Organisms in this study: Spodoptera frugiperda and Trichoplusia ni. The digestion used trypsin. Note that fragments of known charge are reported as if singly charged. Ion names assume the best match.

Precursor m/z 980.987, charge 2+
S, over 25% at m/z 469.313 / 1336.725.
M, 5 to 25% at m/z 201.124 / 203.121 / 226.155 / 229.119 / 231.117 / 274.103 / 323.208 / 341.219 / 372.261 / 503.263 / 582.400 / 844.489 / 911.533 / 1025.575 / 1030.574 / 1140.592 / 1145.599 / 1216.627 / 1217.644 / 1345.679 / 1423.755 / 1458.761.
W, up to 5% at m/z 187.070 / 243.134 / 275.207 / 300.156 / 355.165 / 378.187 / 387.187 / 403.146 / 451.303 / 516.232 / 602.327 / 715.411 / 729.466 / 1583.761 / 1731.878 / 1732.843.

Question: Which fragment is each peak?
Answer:
1336.725 y12
911.533 y8
1423.755 y13
1025.575 y9
1140.592 y10
503.263 y4
231.117 b2
203.121 a2
602.327 y5
715.411 y6
378.187 b3

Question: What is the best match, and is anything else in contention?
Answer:
* VMFC(+57.02)SPVDNPVLVAQER: 0.99

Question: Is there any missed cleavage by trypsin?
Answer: Missed cleavages: none.

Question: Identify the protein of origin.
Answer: Muscle M-line assembly protein unc-89 (LOC118275371, A0A9R0EP48, Spodoptera frugiperda), residues 810 to 826 (other genes whose proteins hold it: 2).

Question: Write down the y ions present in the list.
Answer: y4, y5, y6, y8, y9, y10, y12 and y13.

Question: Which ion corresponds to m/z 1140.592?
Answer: What appears at m/z 1140.592 is y10, namely the last 10 residues (DNPVLVAQER), charge 1+.